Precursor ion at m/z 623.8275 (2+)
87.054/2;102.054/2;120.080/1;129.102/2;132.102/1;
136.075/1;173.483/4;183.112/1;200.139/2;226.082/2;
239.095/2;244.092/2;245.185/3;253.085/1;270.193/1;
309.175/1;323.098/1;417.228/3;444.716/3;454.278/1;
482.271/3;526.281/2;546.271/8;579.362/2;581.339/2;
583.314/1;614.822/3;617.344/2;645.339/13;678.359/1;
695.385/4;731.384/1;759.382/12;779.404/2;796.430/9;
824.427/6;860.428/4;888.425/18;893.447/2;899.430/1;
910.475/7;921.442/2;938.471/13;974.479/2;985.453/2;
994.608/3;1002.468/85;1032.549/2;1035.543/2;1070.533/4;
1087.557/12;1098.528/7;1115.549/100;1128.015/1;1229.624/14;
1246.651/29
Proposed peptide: RLM[Oxidation]EVNENIL (99%)
Modifications: oxidation on M3
Elemental formula: C52H91N15O18S
Theoretical neutral mass: 1245.6387 Da
Matched intensity: 82%
Bond coverage: 8 of 9
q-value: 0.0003
Measured neutral mass: 1245.640 Da
Fragment ions:
- 132.102: y(1)+
- 245.185: y(2)+
- 270.193: b(2)+
- 417.228: b(3)+
- 546.271: b(4)+
- 645.339: b(5)+
- 759.382: b(6)+
- 888.425: b(7)+
- 444.716: b(7)++
- 1002.468: b(8)+
- 1115.549: b(9)+
- 482.271: b(4)-CH4SO+
- 581.339: b(5)-CH4SO+
- 695.385: b(6)-CH4SO+
- 824.427: b(7)-CH4SO+
- 938.471: b(8)-CH4SO+
- 1098.528: b(9)-NH3+
- 617.344: a(5)+
- 731.384: a(6)+
- 860.428: a(7)+
- 974.479: a(8)+
- 1087.557: a(9)+
- 614.822: precursor-H2O++
- 1246.651: precursor+
- 226.082: int(NE-H2O)
- 244.092: int(NE)
- 87.054: imm. N
- 102.054: imm. E

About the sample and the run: The specimen is from Homo sapiens. Recorded for this sample: run type: fraction series; strain: SK-N-MC expressing HLA-A*02:01; material: cells; health: Ewing sarcoma; treatment: untreated; extract: HLA class I peptides (bb7.2 immunoprecipitation); fraction: 3. Digestion enzyme: none used. Spectra were acquired on Orbitrap Fusion.